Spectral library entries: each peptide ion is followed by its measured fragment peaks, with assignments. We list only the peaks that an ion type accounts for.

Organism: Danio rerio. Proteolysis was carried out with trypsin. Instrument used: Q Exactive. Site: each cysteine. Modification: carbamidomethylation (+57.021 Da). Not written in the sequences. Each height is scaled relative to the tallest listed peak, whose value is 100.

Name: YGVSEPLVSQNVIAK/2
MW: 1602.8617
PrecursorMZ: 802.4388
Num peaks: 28
129.102 26 y1-H2O+
136.076 76 imm Y
147.113 18 y1+
159.112 11 int. VS-CO
183.149 15 int. PL-CO
187.107 16 int. VS
199.071 11 int. SE-H2O
201.123 11 y2-NH3+
211.144 19 int. PL
216.098 10 int. SQ
217.082 20 int. SE
218.150 17 y2+
221.092 63 b2+
226.118 11 int. GVS-H2O
244.129 13 int. GVS
310.211 12 int. PLV
320.159 17 b3+
331.233 14 y3+
389.181 13 b4-H2O+
429.210 21 int. VSQN
518.222 9 b5-H2O+
534.824 13 y10++
544.345 9 y5+
639.345 11 int. PLVSQN
759.435 45 y7+
858.505 24 y8+
1068.640 100 y10+
1284.709 23 y12+
Est. probability: 0.99

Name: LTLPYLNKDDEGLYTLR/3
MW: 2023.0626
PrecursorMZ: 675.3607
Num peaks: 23
175.118 21 y1+
187.143 41 a2+
197.128 100 b2-H2O+
200.139 23 int. LN-CO
215.138 50 b2+
228.134 18 int. LN
233.128 46 int. PY-CO
261.122 50 int. PY
310.211 32 b3-H2O+
374.207 16 int. LPY
389.249 18 y3+
552.314 34 y4+
662.329 18 y11++
722.422 31 y6+
800.406 24 y13++
840.413 16 y14-NH3++
848.930 47 y14++
849.429 54 y14++ M+1
851.452 19 y7+
966.491 22 y8+
1081.511 42 y9+
1209.615 17 y10+
1323.655 23 y11+
Est. probability: 0.99

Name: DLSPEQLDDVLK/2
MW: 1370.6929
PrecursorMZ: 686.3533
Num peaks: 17
101.071 13 imm Q
102.055 14 imm E
129.102 32 y1-H2O+
130.086 15 y1-NH3+
147.112 29 y1+
201.123 100 a2+
229.118 54 b2+
242.186 10 y2-H2O+
260.196 13 y2+
316.147 9 b3+
355.160 14 int. PEQ
698.293 10 int. PEQLDD
702.400 13 y6+
813.433 9 y7-NH3+
830.462 14 y7+
959.505 14 y8+
1056.551 25 y9+
Est. probability: 0.99

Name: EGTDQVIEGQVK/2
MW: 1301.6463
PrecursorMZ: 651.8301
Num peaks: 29
101.071 21 imm Q
102.055 14 a1+
129.102 23 y1-H2O+
130.086 15 y1-NH3+
147.112 28 y1+
159.076 13 a2+
169.061 19 b2-H2O+
186.087 20 int. GQ
187.071 17 b2+
217.082 11 int. TD
243.133 14 int. IE
244.092 29 int. DQ
246.181 23 y2+
270.108 25 b3-H2O+
297.118 13 int. EGQ-H2O
315.129 22 int. EGQ
343.161 11 int. DQV
385.134 31 b4-H2O+
402.161 24 int. GTDQ
428.212 12 int. IEGQ
431.260 58 y4+
513.194 26 b5-H2O+
542.297 12 y5-H2O+
560.302 59 y5+
612.263 15 b6-H2O+
673.386 100 y6+
772.455 50 y7+
883.495 15 y8-NH3+
900.516 11 y8+
Est. probability: 0.99

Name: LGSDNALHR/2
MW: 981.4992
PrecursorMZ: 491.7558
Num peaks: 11
86.097 100 imm L/I
87.056 10 imm N
110.071 47 imm H
143.117 39 a2+
171.113 11 b2+
175.119 23 y1+
258.146 4 b3+
312.178 8 y2+
425.259 4 y3+
812.395 4 y7+
869.423 4 y8+
Est. probability: 0.99